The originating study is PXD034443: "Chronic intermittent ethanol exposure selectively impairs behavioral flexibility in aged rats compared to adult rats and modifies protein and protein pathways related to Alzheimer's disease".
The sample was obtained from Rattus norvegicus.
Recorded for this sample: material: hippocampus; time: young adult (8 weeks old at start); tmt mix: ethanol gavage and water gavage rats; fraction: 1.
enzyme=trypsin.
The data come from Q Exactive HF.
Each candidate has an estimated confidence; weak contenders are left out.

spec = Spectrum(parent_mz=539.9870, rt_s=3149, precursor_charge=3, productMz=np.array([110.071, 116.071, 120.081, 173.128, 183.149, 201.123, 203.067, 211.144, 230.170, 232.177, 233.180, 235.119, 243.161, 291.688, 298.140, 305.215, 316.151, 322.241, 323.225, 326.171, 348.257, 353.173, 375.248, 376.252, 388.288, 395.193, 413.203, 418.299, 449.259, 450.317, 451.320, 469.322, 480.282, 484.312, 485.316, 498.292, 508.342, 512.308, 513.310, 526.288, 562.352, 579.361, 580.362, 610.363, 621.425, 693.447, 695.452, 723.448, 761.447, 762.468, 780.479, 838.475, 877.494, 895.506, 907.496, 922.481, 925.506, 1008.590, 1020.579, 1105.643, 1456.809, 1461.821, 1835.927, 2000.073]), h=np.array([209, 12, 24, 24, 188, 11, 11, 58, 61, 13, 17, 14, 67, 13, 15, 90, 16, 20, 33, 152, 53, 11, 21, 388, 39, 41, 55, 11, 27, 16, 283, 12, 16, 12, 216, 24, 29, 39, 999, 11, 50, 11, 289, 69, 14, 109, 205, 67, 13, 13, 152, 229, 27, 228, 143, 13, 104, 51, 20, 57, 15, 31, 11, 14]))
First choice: (tmtpro)-AHPLDSLEK(tmtpro)
Confidence: confident
Formula: C60[13C]14H122N14[15N]4O21; Theoretical neutral mass: 1616.9383 Da; Matched intensity: 87%; Measured neutral mass: 1616.939 Da
Assignments: {"110.071": "Imm-H", "173.128": "internal SL-CO", "183.149": "internal PL-CO", "201.123": "internal SL", "203.067": "internal DS", "211.144": "internal PL", "235.119": "internal HP", "298.140": "internal LDS-H2O", "305.215": "whole tag", "316.151": "internal LDS", "326.171": "internal PLD", "348.257": "a_1", "376.252": "b_1", "413.203": "internal PLDS", "451.320": "y_1", "485.316": "a_2", "513.310": "b_2", "526.288": "internal PLDSL", "562.352": "y_2-H2O", "580.362": "y_2", "610.363": "b_3", "693.447": "y_3", "695.452": "a_4", "723.448": "b_4", "762.468": "y_4-H2O", "780.479": "y_4", "838.475": "b_5", "877.494": "y_5-H2O", "895.506": "y_5", "907.496": "b_6-H2O", "925.506": "b_6", "1008.590": "y_6", "1020.579": "b_7-H2O", "1105.643": "y_7"}